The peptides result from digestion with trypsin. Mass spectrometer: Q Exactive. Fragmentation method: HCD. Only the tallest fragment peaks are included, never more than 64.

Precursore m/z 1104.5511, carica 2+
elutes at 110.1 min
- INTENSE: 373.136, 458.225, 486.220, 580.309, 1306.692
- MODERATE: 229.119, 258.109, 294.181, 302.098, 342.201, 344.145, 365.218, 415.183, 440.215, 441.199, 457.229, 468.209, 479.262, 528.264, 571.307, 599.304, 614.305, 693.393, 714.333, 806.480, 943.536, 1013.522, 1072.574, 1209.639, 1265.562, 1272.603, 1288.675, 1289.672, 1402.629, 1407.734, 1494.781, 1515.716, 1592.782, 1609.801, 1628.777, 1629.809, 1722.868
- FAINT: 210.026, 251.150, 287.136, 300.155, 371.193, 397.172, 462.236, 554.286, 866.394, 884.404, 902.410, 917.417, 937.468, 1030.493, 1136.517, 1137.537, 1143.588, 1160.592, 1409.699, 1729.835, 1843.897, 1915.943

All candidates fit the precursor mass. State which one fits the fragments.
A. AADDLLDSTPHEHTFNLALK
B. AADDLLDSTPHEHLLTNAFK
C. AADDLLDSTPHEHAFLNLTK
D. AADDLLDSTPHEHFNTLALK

Select B (AADDLLDSTPHEHLLTNAFK). b and y ion matches: 18 for A, 27 for B, 18 for C and 18 for D.

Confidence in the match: 0.99
Fragment annotation:
internal DL 229.12
internal HL 251.15
b3 258.11
internal TNA 287.14
y2 294.18
internal ADD 302.10
internal DLL 342.20
internal DDL 344.15
y3 365.22
b4 373.14
internal ADDL 415.18
internal DDLL 457.23
a5 458.23
y4-NH3 462.24
b5-H2O 468.21
y4 479.26
b5 486.22
a6 571.31
y5 580.31
b6 599.30
internal PHEHL 614.31
y6 693.39
b7 714.33
y7 806.48
b9-H2O 884.40
b9 902.41
y8 943.54
y9 1072.57
b11 1136.52
y10 1209.64
b12 1265.56
y11-H2O 1288.68
y11-NH3 1289.67
y11 1306.69
b13 1402.63
y12 1407.73
y13 1494.78
b14 1515.72
y14-NH3 1592.78
y14 1609.80
b15 1628.78
y15 1722.87
b16 1729.84
b17 1843.90